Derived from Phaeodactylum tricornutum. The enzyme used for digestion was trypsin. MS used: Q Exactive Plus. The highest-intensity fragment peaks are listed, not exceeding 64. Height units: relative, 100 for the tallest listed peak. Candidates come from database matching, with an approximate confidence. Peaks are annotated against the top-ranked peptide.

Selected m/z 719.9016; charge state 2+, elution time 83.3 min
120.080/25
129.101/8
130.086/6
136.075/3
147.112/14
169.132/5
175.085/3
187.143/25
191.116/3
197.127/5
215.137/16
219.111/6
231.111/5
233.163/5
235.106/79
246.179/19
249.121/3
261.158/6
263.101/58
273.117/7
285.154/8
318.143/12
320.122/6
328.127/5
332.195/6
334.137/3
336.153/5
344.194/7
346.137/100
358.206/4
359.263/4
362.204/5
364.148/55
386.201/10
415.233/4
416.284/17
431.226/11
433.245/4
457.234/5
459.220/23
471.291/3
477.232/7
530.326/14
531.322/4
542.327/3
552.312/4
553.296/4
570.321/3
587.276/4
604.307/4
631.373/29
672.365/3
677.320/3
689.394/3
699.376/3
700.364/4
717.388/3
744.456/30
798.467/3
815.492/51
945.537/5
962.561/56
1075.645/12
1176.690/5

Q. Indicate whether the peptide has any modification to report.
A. No, there is none to report.

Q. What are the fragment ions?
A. imm(F) = 120.080; y1-H2O = 129.101; y1-NH3 = 130.086; y1 = 147.112; int(TL-CO) = 187.143; int(FA-CO) = 191.116; int(TL-H2O) = 197.127; int(TL) = 215.137; int(FA) = 219.111; int(FT-H2O) = 231.111; int(LF-CO) = 233.163; a2 = 235.106; y2 = 246.179; int(FT) = 249.121; int(LF) = 261.158; b2 = 263.101; int(TNG) = 273.117; int(NGI) = 285.154; int(LFA) = 332.195; a3 = 336.153; int(FTL-H2O) = 344.194; b3-H2O = 346.137; y3 = 359.263; int(FTL) = 362.204; b3 = 364.148; int(LTNG) = 386.201; y4 = 416.284; int(TLFA) = 433.245; b4-H2O = 459.220; b4 = 477.232; y5 = 530.326; y6 = 631.373; b6-H2O = 677.320; y7 = 744.456; y8-NH3 = 798.467; y8 = 815.492; y9-NH3 = 945.537; y9 = 962.561; y10 = 1075.645; y11 = 1176.690

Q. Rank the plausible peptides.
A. DFTLFALTNGIVK
Reliability: 99%